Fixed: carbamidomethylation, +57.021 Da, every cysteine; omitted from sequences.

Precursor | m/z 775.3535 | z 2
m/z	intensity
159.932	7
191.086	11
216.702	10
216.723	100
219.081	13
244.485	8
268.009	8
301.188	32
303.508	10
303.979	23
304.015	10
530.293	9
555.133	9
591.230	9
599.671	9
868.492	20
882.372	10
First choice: M[Oxidation]ADSGGM[Oxidation]PQITQPGK (90%)
PTMs: oxidation on M1 and oxidation on M7
Elemental formula: C62H104N18O24S2
Precursor mass error: +0.8 ppm
Backbone bonds with an ion: 4 of 14
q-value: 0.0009
Source protein: Protein NDRG4 isoform X1 (ndrg4, A0AB32TCE3)
Residues: 405-419
Measured neutral mass: 1548.692 Da
Residues whose order the peaks leave open: M1-A2, D3-M7, P8-I10, T11-Q12, P13-K15
Peak identities: 301.188 is y3; 868.492 is y8; 219.081 is b2; 191.086 is a2; 530.293 is y5

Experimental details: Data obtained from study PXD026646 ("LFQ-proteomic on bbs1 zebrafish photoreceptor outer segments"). Biological source: Danio rerio. Recorded for this sample: material: photoreceptor outer segments (retina); genotype: bbs1 knockout; time: adult, 5 months; extract: sucrose gradient enriched outer segments. The proteins had been digested by trypsin. Note that the data were acquired on Q Exactive HF with HCD fragmentation.